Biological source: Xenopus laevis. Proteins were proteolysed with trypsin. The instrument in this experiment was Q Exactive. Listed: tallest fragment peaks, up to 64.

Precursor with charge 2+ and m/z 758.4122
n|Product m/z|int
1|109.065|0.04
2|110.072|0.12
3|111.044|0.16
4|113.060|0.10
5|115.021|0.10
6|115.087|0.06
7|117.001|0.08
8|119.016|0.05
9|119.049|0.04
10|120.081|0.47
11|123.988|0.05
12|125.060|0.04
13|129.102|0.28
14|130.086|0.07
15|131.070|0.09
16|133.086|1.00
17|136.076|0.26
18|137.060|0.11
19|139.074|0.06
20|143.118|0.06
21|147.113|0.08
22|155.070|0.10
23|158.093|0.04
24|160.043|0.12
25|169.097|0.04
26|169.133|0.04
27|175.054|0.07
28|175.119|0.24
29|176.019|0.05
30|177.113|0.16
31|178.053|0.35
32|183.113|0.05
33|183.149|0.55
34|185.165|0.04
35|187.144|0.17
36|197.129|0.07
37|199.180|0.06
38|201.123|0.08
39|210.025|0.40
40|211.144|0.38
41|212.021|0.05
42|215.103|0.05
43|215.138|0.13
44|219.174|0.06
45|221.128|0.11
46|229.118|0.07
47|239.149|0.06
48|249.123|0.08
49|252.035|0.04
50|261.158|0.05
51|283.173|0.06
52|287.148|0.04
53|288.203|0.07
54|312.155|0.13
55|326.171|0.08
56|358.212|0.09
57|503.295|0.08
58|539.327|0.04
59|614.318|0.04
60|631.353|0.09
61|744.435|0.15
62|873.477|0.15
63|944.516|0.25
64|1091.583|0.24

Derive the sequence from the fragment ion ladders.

In neutral form, the 2+ precursor at m/z 758.4122 has a mass of 1514.810 Da.

y ladder, starting at 19.018 for water plus a proton, read from the C-terminus:
y1 175.119: +156.101 = R
y2 288.203: +113.084 = L/I
y4 503.295: +215.092 = maybe N + T, or Q + S; order not shown
y5 631.353: +128.058 = Q
y6 744.435: +113.082 = L/I
y7 873.477: +129.042 = E
y8 944.516: +71.039 = A
y9 1091.583: +147.067 = F
The gap from the last y ion to the whole peptide (MH+) is 424.23, which corresponds to an unassigned stretch

In the b series, reading runs from the N-terminus and begins at a proton (1.007):
b2 215.103: +214.096 = maybe D + V; order not shown
b3 312.155: +97.052 = P

The complement of y 1091.583 lies 113.09 from b 312.155: L/I

That gives (214.096 Da)PLFAELQ(215.092 Da)LR; these steps do not settle the rest. Leu and Ile weigh the same, so both are written L.

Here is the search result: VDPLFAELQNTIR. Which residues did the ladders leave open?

Gap 214.096 -> VD (214.095)
Gap 215.092 -> NT (215.091)
Total: 1514.809 Da calculated, 1514.810 Da from the precursor.

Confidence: confident
Marked peaks: 120.081: F immonium, 158.093: y1-NH3, 175.119: y1, 215.103: b2, 288.203: y2, 312.155: b3, 326.171: internal DPL, 358.212: internal PLF, 503.295: y4, 631.353: y5, 744.435: y6, 873.477: y7, 944.516: y8, 1091.583: y9